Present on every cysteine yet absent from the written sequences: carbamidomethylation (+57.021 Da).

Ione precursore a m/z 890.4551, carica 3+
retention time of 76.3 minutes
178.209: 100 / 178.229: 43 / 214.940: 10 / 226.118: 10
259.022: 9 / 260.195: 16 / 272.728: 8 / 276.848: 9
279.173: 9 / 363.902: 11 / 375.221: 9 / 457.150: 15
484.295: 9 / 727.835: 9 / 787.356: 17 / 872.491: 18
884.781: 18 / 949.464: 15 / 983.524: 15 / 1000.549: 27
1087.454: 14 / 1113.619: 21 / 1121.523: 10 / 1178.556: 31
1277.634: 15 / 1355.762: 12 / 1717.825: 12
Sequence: DKDNTNVNADVQK(+114.04)LQQQLQDIK
How sure: probable, 90%
Close rivals: none close
Formula: C110H185N35O42; Calculated mass: 2668.3416 Da; Mass error: +0.7 ppm; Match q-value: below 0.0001; Species: Homo sapiens; Observed mass: 2668.343 Da
Annotated peaks: 260.195 y2+; 375.221 y3+; 872.491 y7+; 1000.549 y8+; 1113.619 y9+; 1355.762 y10+; 787.356 b7+; 1087.454 b10+; 983.524 y8-NH3+; 226.118 b2-H2O+; 884.781 precursor-NH3+++

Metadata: Sampled organism(s): Homo sapiens. Sample conditions: strain: HEK293T; material: cells; genotype: mysterin ATPase mutant (K2426A/K2775A) overexpression; extract: K-ε-GG ubiquitin remnant peptide enrichment. The protein sample was treated with trypsin for digestion. MS2 spectra: HCD, acquired on Orbitrap Fusion Lumos.